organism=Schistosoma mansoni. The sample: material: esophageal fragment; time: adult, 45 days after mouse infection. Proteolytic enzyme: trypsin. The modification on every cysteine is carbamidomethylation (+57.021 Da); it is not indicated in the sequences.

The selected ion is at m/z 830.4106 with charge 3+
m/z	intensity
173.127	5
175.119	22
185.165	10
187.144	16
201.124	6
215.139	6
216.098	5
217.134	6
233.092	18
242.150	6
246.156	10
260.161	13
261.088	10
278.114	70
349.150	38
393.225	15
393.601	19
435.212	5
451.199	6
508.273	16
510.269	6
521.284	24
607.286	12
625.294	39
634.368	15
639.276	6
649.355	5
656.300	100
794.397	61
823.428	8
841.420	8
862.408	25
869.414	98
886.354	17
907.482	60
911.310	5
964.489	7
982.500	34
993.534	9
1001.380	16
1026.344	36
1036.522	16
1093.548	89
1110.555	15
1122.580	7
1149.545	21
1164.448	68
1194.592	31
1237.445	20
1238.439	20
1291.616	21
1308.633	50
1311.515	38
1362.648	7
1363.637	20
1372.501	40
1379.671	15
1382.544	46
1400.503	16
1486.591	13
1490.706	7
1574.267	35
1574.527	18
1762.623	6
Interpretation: ALSHTDPFIQANTGELCIQFAR [0.99]
Monoisotopic mass: 2488.2169 Da; Matched intensity: 47%; Bond coverage: 16 of 21; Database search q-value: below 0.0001; Order not fixed by the main ion series: A1-T5, P7-F8
Fragment assignments:
ion	m/z
b8	869.414
y9	1093.548
y6	794.397
y7	907.482
y11	1308.633
b6	625.294
b9	982.500
y10	1194.592
y4	521.284
y1	175.119
b21-17^2+	1149.545
y11-17	1291.616
y8	1036.522
y3	393.225
y5	634.368
b10	1110.555
y12	1379.671
b6-18	607.286
y2	246.156
a8	841.420
y13-17	1490.706
y12-17	1362.648
b9-18	964.489
internal IQ	242.150
b5	510.269
internal LS	201.124
internal NT	216.098
internal LS-28	173.127
b8^2+	435.212